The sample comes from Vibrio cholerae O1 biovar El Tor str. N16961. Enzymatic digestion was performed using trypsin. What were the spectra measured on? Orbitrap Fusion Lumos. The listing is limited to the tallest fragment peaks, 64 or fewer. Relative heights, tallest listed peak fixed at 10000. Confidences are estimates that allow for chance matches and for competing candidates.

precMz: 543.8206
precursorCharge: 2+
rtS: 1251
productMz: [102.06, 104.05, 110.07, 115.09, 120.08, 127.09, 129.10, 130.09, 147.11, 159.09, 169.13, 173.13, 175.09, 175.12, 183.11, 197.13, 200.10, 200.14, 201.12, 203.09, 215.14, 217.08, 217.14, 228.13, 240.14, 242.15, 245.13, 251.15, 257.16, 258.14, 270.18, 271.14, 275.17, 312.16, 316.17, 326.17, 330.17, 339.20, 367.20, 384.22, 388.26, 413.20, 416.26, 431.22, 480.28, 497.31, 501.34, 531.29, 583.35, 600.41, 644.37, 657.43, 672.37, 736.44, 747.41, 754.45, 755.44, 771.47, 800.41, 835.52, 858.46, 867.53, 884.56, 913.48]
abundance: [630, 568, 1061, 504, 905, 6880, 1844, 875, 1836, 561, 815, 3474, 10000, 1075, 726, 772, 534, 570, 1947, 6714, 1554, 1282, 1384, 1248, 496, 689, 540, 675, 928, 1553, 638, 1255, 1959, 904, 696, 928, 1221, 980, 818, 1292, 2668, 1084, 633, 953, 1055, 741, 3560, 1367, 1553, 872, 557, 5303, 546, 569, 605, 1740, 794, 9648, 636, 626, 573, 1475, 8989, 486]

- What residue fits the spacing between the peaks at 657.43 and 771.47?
  It works out to 114.04, which fits asparagine (N) (residue mass 114.04).

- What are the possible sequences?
  AMLNGVLLQK
How sure: high

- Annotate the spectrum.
  y(1) (147.11), y(2) (275.17), y(3) (388.26), y(4) (501.34), y(5) (600.41), y(6) (657.43), y(7) (771.47), y(8) (884.56), b(2) (203.09), b(3) (316.17), y(1)-H2O (129.10), y(1)-NH3 (130.09), y(2)-H2O (257.16), y(2)-NH3 (258.14), y(7)-NH3 (754.45), y(8)-NH3 (867.53), a(2) (175.09), int(LN-CO) (200.14), int(ML-CO) (217.14), int(LN) (228.13), int(LQ) (242.15), int(ML) (245.13), int(GVL) (270.18), int(NGV) (271.14), int(LNGV) (384.22), imm(M) (104.05)